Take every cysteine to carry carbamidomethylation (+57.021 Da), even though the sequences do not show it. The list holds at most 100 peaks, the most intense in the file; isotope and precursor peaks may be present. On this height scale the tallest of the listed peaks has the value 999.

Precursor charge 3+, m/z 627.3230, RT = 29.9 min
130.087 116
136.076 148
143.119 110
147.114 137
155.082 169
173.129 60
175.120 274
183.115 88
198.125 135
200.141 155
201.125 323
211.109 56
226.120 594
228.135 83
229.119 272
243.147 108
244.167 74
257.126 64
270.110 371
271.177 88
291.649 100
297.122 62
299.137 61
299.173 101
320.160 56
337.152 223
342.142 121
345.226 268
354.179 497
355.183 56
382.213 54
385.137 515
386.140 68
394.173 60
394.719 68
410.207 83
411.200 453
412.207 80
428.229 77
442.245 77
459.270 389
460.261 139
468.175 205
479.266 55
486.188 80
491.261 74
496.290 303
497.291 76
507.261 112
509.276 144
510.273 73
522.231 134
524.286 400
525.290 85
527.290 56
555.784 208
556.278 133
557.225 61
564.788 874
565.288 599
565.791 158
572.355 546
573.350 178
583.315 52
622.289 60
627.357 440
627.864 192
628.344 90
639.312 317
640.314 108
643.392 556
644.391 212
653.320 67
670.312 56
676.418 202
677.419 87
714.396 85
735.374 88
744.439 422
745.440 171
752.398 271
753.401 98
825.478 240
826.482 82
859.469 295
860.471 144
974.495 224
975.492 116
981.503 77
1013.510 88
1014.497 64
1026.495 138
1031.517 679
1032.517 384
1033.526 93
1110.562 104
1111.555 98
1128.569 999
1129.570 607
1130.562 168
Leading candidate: VEPQQGIPGDDTALNGIR
Estimated probability: 99%
PTMs: none
Error: +1.9 ppm
Explained intensity: 74%
Cleavages seen: 12 of 17
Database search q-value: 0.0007
Organism: Equus caballus
Precursor neutral mass: 1878.947 Da
Residues the ladder does not order: V1-E2, P3-G6, G16-I17
Peak annotations: y(1)+ (175.120); y(3)+ (345.226); y(4)+ (459.270); y(5)+ (572.355); y(6)+ (643.392); y(7)+ (744.439); y(8)+ (859.469); y(9)+ (974.495); y(10)+ (1031.517); y(11)+ (1128.569); y(11)++ (564.788); b(2)+ (229.119); b(6)+ (639.312); b(7)+ (752.398); y(2)-NH3+ (271.177); y(4)-NH3+ (442.245); y(10)-H2O+ (1013.510); y(10)-NH3+ (1014.497); y(10)-H2O++ (507.261); y(11)-H2O+ (1110.562); y(11)-H2O++ (555.784); y(11)-NH3++ (556.278); b(2)-H2O+ (211.109); b(6)-NH3+ (622.289); b(7)-NH3+ (735.374); a(2)+ (201.125); int PG (155.082); int PQ-CO (198.125); int LN-CO (200.141); int PQ (226.120); int LN (228.135); int QQ (257.126); int PGD (270.110); int QGI (299.173); int PQQ (354.179); int PGDD (385.137); int PQQG (411.200); int PGDDT (486.188); int PQQGI (524.286); int PGDDTA (557.225); int PQQ isotope (355.183); int PGDD isotope (386.140); int PQQG isotope (412.207); int PQQGI isotope (525.290); y(11)++ isotope (565.288); y(11)++ 2nd isotope (565.791); b(6)+ isotope (640.314); y(6)+ isotope (644.391); y(7)+ isotope (745.440); b(7)+ isotope (753.401); y(8)+ isotope (860.471); y(9)+ isotope (975.492); y(10)+ isotope (1032.517); y(10)+ 2nd isotope (1033.526); y(11)-H2O+ isotope (1111.555); y(11)+ isotope (1129.570)

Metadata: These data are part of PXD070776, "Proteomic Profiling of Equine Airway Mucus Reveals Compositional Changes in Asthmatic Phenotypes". The sample was prepared from Equus caballus. Conditions of this sample: material: airway mucus from bronchoalveolar lavage fluid; extract: Alcian Blue precipitated mucus pellet, FASP tryptic digest. Enzyme: trypsin. Acquired on Q Exactive HF with HCD.